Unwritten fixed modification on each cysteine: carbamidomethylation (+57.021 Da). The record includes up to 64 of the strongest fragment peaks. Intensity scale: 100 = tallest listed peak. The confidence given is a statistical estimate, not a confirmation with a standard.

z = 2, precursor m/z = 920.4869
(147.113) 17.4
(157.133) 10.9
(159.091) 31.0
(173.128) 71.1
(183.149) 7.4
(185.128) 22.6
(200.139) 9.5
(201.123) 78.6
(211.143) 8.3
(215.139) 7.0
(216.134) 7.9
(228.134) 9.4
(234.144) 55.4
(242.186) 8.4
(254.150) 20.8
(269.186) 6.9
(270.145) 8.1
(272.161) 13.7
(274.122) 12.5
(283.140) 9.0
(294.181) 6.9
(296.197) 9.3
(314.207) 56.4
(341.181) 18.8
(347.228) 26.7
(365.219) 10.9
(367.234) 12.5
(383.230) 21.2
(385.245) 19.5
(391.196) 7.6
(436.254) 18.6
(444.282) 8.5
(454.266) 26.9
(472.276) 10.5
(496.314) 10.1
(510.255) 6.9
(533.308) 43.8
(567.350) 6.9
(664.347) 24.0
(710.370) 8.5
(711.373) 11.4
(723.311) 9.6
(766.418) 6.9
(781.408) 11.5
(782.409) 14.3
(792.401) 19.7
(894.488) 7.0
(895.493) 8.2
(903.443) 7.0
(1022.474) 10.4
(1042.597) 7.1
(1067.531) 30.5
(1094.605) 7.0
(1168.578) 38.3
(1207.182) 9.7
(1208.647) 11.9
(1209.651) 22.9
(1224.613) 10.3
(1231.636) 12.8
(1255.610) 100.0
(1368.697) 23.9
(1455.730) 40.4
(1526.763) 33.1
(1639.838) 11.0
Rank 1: SILASLSTFQQMWISK
ID confidence: 99%
Mods: none | Molecular formula: C84H134N20O24S | Calculated mass: 1838.9601 Da | Explained intensity: 71% | Bond coverage: 13 of 15 | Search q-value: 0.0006 | Termini: one end was not made by the enzyme
Ion assignments: y10 at 1255.610, b2 at 201.123, a2 at 173.128, b3 at 314.207, y2 at 234.144, y4 at 533.308, y12 at 1455.730, y9 at 1168.578, y13 at 1526.763, Imm-W at 159.091, y8 at 1067.531, b5-H2O at 454.266, y3 at 347.228, y5 at 664.347, y11 at 1368.697, int LA at 185.128, int LAS-H2O at 254.150, y6 at 792.401, b4 at 385.245, y1 at 147.113, int LAS at 272.161, b4-H2O at 367.234, y14 at 1639.838, int LA-CO at 157.133, b5 at 472.276, b3-H2O at 296.197, a5 at 444.282, y2-H2O at 216.134, y7-NH3 at 903.443, b6-H2O at 567.350

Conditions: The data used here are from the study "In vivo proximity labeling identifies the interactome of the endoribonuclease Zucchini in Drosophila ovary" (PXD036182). Source species: Drosophila melanogaster. Peptides were produced with trypsin as the protease. Instrument: Orbitrap Eclipse, HCD.